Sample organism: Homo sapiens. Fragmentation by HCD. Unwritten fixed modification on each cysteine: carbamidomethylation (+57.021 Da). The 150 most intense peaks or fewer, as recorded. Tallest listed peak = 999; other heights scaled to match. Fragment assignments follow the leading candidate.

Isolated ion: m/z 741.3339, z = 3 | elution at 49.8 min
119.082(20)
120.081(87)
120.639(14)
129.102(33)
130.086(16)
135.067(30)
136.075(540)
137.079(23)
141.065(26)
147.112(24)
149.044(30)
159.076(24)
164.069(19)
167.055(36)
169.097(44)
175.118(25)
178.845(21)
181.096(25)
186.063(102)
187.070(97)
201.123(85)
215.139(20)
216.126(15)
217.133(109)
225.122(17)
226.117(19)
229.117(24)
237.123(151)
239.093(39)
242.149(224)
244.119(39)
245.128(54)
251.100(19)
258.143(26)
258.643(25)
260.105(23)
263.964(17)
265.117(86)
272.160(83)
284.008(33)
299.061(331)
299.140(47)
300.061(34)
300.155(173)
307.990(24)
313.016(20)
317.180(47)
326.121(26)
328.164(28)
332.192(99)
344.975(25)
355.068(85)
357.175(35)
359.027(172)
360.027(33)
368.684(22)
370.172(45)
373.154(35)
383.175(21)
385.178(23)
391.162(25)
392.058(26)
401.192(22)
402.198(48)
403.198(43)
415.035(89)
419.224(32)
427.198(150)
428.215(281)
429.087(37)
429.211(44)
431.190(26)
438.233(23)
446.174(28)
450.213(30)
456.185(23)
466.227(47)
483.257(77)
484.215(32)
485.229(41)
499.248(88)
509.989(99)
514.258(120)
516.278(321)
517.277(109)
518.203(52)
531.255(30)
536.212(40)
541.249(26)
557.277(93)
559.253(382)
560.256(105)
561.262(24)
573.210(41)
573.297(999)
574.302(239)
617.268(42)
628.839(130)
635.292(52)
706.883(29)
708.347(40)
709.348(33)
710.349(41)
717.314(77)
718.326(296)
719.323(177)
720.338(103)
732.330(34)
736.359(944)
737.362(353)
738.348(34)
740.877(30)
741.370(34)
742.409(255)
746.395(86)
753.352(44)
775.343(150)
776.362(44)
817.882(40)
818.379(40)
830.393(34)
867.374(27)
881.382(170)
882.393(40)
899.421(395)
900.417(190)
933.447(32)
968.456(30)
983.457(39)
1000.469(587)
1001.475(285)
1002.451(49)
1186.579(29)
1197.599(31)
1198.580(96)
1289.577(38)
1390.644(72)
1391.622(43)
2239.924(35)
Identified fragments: y1 +K at 147.112; y3 +GQ at 332.192; y4 +S at 419.224; y5 +P at 516.278; y6 +G at 573.297; y7 +Y at 736.359; y7^2 at 368.684; y8 +Y at 899.421; y8^2 at 450.213; y9 +T at 1000.469; y11 +SV at 1186.579; b6 at 775.343; y1-18 at 129.102; y1-17 at 130.086; y2-17 at 258.143; y4-17 at 402.198; y5-17 at 499.248; internal VT at 201.123; internal PF-28 at 217.133; internal TY-28 at 237.123; internal IQ at 242.149; internal PF at 245.128; internal QM at 260.105; internal TY at 265.117; internal PSGQ at 370.172; imm(F) at 120.081; imm(Y) at 136.075; imm(Y)+i at 137.079; y5+i at 517.277; y6+i at 574.302; y7+i at 737.362; y8+i at 900.417; y9+i at 1001.475
Candidates:
1. (+43.01)-DIQMPFTCSVTYYGPSGQK: firm, 99%
Mods: carbamylation on the N-terminus
Chemical formula: C97H144N24O32S2
Theoretical neutral mass: 2220.9820 Da
Error: -1.0 ppm
Intensity explained: 50%
Bond coverage: 10 of 18
Neutral mass: 2220.980 Da